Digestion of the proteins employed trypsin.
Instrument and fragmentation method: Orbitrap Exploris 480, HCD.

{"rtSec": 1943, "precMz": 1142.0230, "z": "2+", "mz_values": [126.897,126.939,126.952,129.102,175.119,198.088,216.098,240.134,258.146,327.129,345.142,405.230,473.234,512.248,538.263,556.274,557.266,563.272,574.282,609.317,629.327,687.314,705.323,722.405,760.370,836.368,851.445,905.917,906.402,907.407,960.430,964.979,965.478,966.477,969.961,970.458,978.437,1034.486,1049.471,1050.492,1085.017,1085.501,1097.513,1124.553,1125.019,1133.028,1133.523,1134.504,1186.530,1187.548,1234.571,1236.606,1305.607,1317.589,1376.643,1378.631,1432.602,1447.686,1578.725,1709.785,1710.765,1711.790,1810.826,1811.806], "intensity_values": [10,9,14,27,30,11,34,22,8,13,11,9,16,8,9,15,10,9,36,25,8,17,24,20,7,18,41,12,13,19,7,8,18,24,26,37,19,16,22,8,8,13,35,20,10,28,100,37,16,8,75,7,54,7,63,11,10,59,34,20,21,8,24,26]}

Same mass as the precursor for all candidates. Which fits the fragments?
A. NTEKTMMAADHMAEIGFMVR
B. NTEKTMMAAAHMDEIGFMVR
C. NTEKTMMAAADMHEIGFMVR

NTEKTMMAAAHMDEIGFMVR, choice B. In terms of matched b and y ions, the counts are 24 for A, 30 for B and 26 for C.

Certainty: very high
Explained peaks:
175.119  y1
405.230  y3
609.317  y5
722.405  y6
851.445  y7
966.477  y8
1097.513  y9
1234.571  y10
1305.607  y11
1376.643  y12
1447.686  y13
1578.725  y14
1709.785  y15
1810.826  y16
905.917  y16 2+
969.961  y17 2+
1034.486  y18 2+
1085.017  y19 2+
216.098  b2
345.142  b3
473.234  b4
574.282  b5
705.323  b6
836.368  b7
907.407  b8
978.437  b9
1049.471  b10
1186.530  b11
1317.589  b12
1432.602  b13
198.088  b2-H2O
327.129  b3-H2O
556.274  b5-H2O
557.266  b5-NH3
687.314  b6-H2O
960.430  b9-H2O
1133.028  precursor-H2O 2+
1133.523  precursor-NH3 2+
240.134  internal EK-H2O
258.146  internal EK
970.458  y17 2+ isotope